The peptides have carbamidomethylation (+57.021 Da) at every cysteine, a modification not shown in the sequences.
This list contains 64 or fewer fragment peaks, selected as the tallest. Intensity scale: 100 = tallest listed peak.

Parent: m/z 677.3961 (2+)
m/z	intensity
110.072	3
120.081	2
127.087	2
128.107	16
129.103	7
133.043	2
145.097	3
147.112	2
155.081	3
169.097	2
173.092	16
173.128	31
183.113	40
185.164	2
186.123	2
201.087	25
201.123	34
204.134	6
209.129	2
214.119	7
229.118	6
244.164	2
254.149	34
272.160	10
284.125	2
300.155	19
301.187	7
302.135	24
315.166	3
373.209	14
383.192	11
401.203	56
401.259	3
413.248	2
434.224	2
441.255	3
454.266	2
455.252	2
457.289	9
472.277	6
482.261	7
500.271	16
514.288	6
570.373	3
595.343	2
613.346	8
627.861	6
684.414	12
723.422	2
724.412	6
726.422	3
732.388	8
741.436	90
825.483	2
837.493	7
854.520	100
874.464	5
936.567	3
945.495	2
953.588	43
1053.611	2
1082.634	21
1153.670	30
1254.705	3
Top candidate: VTAEVIGNLRGPK
How sure: 99%
Elemental formula: C59H104N18O18
Calculated mass: 1352.7776 Da
Cleavages seen: 12 of 12
Order not shown by the fragments: none
Assigned peaks: {"147.11": "y1", "244.16": "y2", "301.19": "y3", "457.29": "y4", "570.37": "y5", "684.41": "y6", "741.44": "y7", "854.52": "y8", "953.59": "y9", "1082.63": "y10", "1153.67": "y11", "1254.71": "y12", "627.86": "y12 2+", "201.12": "b2", "272.16": "b3", "401.20": "b4", "500.27": "b5", "613.35": "b6", "1053.61": "b10", "129.10": "y1-H2O", "724.41": "y7-NH3", "837.49": "y8-NH3", "936.57": "y9-NH3", "183.11": "b2-H2O", "254.15": "b3-H2O", "383.19": "b4-H2O", "482.26": "b5-H2O", "595.34": "b6-H2O", "173.13": "a2", "373.21": "a4", "472.28": "a5", "127.09": "int. GP-CO", "145.10": "int. TA-CO", "155.08": "int. GP", "173.09": "int. TA", "201.09": "int. AE", "229.12": "int. EV", "284.13": "int. TAE-H2O", "300.16": "int. AEV", "302.14": "int. TAE", "441.26": "int. GNLR"}

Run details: Species of origin: Microbacterium sp. Recorded for this sample: strain: HG3. The protein sample was treated with trypsin for digestion. Instrument: Q Exactive HF.